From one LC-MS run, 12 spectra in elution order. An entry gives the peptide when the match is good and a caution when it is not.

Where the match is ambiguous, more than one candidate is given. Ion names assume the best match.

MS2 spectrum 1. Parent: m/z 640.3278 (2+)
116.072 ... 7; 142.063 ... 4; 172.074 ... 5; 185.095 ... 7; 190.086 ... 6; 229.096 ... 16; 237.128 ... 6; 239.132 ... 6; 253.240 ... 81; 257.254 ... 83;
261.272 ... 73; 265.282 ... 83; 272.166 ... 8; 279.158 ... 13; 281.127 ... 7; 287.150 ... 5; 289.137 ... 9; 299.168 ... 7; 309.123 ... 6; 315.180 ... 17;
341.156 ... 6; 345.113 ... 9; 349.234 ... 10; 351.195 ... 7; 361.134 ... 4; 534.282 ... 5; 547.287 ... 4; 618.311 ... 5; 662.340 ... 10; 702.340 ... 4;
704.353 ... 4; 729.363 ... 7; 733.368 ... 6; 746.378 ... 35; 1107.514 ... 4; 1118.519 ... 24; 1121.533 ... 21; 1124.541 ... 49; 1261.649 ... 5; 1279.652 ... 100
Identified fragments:
547.287: y5
618.311: y6 +A
746.378: y7 +Q
534.282: b3 +[TMTpro]-GGD
662.340: b4 +Q
733.368: b5 +A
729.363: y7-NH3
1279.652: parent
Top candidate: [TMTpro]-GGDQATSSPR (0.90)
Order taken from the database: G1-D3, T6-R10

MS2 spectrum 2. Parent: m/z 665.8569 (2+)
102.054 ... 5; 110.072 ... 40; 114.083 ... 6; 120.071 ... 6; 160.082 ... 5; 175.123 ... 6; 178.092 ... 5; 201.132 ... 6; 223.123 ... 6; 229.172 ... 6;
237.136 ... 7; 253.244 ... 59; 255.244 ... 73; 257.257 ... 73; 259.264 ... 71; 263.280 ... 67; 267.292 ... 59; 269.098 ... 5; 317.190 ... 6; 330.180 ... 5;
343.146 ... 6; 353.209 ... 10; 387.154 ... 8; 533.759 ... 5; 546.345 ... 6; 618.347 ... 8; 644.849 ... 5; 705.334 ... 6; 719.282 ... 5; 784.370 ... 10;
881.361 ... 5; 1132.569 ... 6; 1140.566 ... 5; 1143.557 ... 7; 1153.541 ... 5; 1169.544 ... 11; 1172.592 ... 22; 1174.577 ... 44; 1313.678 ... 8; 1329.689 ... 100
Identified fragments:
784.370: y6
102.054: immonium E
110.072: immonium H
Top candidate: [TMTpro]-LEQEHTNR (0.60)

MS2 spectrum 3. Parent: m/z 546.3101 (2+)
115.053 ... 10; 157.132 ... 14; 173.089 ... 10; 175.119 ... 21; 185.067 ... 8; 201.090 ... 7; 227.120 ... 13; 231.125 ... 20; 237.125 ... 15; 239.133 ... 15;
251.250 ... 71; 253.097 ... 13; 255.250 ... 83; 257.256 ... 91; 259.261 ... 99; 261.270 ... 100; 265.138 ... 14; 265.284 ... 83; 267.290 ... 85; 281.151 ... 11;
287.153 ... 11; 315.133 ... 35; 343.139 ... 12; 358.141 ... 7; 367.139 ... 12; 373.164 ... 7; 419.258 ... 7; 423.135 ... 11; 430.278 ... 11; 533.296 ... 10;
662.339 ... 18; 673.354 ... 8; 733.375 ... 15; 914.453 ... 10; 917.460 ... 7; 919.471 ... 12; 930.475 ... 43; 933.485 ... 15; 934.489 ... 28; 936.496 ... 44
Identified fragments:
175.119: y1 +R
430.278: y4 +ALA
673.354: y6 +NE
419.258: b1 +[TMTpro]-N
533.296: b2 +N
662.339: b3 +E
733.375: b4 +A
Top candidate: [TMTpro]-NNEALAR (0.90)
Order taken from the database: L5-A6

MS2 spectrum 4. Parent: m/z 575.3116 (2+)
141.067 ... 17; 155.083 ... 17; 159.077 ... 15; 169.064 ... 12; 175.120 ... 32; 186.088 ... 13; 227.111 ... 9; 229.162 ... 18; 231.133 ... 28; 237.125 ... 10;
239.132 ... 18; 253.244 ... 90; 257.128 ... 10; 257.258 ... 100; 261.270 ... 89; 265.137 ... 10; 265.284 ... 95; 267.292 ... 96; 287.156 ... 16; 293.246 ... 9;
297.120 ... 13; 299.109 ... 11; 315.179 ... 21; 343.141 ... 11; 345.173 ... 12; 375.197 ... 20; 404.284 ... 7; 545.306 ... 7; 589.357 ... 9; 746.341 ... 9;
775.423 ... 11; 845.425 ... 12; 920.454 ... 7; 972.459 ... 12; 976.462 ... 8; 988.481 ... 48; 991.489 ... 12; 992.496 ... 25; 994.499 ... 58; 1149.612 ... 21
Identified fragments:
175.120: y1 +R
375.197: y3 +AE
746.341: y7
404.284: b1 +[TMTpro]-V
589.357: b3 +GQ
775.423: b5 +AD
1149.612: parent
Top candidate: [TMTpro]-VGQADAER (0.90)
Order taken from the database: G2-Q3, A4-D5, A6-E7

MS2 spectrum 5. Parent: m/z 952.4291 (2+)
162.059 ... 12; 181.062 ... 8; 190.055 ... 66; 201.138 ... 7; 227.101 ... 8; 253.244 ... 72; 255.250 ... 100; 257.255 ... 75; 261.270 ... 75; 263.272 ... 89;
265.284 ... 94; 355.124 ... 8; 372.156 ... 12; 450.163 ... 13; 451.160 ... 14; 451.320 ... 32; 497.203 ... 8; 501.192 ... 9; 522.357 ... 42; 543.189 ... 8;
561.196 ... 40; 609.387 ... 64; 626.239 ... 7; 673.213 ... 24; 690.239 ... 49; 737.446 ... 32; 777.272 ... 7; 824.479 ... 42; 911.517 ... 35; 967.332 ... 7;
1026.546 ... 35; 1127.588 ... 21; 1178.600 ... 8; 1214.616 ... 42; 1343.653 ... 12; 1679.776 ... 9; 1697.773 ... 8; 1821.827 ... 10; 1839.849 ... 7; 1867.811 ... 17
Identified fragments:
451.320: y1 +K[TMTpro]
522.357: y2 +A
609.387: y3 +S
737.446: y4 +Q
824.479: y5 +S
911.517: y6 +S
1026.546: y7 +D
1127.588: y8 +T
1214.616: y9 +S
1343.653: y10 +E
190.055: b1 +[Acetyl]-M[Oxidation]
561.196: b4 +ENQ
690.239: b5 +E
777.272: b6 +S
1697.773: y13-NH3
543.189: b4-H2O
626.239: b5-CH4SO
673.213: b5-NH3
162.059: a1
501.192: internal ENQE
Top candidate: [Acetyl]-M[Oxidation]ENQESTDSSQSAK[TMTpro] (0.99)
Order taken from the database: E2-Q4

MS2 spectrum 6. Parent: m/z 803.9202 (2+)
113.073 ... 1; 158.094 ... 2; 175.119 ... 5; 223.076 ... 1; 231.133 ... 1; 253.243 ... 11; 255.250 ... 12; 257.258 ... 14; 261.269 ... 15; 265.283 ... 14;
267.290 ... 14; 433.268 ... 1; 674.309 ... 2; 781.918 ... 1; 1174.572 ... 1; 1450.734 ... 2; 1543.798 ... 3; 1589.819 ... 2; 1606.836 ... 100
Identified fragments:
175.119: y1 +R
674.309: y6
1174.572: y11
433.268: b1 +[TMTpro]-Q
158.094: y1-NH3
1606.836: parent
Top candidate: [TMTpro]-QTSALQPEDASR (0.90)
Order taken from the database: T2-Q6, P7-S11

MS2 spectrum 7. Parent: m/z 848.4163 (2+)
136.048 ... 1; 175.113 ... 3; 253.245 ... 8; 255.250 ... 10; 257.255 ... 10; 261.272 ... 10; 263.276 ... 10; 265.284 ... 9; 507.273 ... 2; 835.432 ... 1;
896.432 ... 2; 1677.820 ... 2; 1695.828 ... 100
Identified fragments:
507.273: b2 +[TMTpro]-SD
835.432: b5 +ISQ
1695.828: parent
Top candidate: [TMTpro]-SDISQPASQDGMR (0.60)

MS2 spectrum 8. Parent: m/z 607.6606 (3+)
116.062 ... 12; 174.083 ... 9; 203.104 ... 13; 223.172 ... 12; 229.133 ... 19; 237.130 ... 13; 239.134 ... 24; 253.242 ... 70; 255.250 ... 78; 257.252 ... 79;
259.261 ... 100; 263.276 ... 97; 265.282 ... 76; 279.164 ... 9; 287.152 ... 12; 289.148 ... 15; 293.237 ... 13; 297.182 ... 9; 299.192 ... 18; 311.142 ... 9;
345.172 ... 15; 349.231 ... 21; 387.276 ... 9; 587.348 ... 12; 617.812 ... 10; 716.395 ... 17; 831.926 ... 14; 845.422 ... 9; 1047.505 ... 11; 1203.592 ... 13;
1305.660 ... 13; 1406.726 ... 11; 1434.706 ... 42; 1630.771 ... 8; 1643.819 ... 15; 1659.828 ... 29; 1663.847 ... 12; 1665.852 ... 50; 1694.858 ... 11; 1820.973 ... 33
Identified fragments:
387.276: y3 +VIR
587.348: y5 +AE
716.395: y6 +E
845.422: y7 +E
1047.505: y9 +DS
1203.592: y10 +R
617.812: b8(2+)
1305.660: b9 +A
1434.706: b10 +E
1820.973: parent
Top candidate: [TMTpro]-VVDRDSEEAEVIR (0.90)
Order taken from the database: V1-D3, D5-S6, V11-R13

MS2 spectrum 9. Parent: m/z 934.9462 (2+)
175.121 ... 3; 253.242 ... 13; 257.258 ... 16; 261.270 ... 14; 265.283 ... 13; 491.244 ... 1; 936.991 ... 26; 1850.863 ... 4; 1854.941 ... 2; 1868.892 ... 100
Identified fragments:
175.121: y1 +R
491.244: y4 +NMA
1868.892: parent
Top candidate: [TMTpro]-NVETNQC[Carbamidomethyl]LDNMAR (0.60)

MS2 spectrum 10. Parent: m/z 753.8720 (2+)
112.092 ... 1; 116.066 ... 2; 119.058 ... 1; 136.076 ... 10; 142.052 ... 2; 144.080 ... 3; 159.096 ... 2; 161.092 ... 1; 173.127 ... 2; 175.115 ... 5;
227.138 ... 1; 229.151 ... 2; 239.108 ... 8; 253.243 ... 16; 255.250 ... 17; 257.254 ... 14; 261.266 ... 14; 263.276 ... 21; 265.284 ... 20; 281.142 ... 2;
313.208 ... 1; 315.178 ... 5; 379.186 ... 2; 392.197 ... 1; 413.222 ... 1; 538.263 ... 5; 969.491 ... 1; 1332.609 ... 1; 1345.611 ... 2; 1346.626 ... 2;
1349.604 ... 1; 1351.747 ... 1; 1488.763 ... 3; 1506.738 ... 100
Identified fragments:
538.263: y4
969.491: b6
1332.609: b9 +ESF
392.197: y3-NH3
1506.738: parent
136.076: immonium Y
Top candidate: [TMTpro]-SIYEGDESFR (0.60)

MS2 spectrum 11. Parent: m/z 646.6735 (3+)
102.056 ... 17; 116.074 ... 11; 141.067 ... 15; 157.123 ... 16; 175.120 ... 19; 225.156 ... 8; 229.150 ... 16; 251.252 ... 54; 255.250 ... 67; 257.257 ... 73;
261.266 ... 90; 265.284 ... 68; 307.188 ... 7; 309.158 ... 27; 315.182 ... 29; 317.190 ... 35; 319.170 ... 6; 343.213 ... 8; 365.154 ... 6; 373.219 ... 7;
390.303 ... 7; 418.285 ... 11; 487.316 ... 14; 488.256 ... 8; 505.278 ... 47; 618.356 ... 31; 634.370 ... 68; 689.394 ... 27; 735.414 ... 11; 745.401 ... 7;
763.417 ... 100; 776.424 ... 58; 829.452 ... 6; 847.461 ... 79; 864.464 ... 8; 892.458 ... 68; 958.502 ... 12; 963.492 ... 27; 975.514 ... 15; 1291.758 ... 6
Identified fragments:
175.120: y1 +R
319.170: y3 +GS
505.278: y5 +SV
618.356: y6 +I
689.394: y7 +A
776.424: y8 +S
847.461: y9 +A
975.514: y10 +Q
488.256: y10(2+)
634.370: b3 +[TMTpro]-LSE
763.417: b4 +E
892.458: b5 +E
963.492: b6 +A
829.452: y9-H2O
958.502: y10-NH3
487.316: b2-H2O
745.401: b4-H2O
390.303: a1
735.414: a4
864.464: a5
102.056: immonium E
Top candidate: [TMTpro]-LSEEEAQASAISVGSR (0.99)
Order taken from the database: L1-E3, S12-V13, G14-S15

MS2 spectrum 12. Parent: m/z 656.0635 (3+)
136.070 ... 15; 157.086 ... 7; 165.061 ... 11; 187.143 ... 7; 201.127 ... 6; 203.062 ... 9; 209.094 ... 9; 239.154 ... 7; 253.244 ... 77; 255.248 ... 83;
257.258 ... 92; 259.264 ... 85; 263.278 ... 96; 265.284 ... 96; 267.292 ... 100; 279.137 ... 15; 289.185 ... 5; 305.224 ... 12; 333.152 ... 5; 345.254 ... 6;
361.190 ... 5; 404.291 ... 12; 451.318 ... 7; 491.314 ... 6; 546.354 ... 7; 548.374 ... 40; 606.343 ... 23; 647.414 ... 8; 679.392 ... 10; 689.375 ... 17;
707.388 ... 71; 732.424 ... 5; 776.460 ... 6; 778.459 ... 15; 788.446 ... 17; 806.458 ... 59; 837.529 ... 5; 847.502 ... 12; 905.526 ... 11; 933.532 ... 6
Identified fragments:
451.318: y1 +K[TMTpro]
548.374: y2 +P
546.354: b2 +[TMTpro]-LQ
647.414: b3 +T
933.532: b6 +QAS
Top candidate: [TMTpro]-LQTQASATVTIPK[TMTpro] (0.70)

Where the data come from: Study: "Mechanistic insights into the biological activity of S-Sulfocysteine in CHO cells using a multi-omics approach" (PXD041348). Sample species: Cricetulus griseus. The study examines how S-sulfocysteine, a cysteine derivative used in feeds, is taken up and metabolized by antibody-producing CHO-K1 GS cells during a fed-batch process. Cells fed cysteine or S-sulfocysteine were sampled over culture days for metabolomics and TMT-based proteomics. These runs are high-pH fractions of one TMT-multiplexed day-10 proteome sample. Experimental condition: run type: fraction series; strain: CHO-K1 GS; material: cells; extract: tryptic peptides, high pH reversed-phase fraction; fraction: fraction 1. Digestion: trypsin. The spectra were recorded on timsTOF Pro.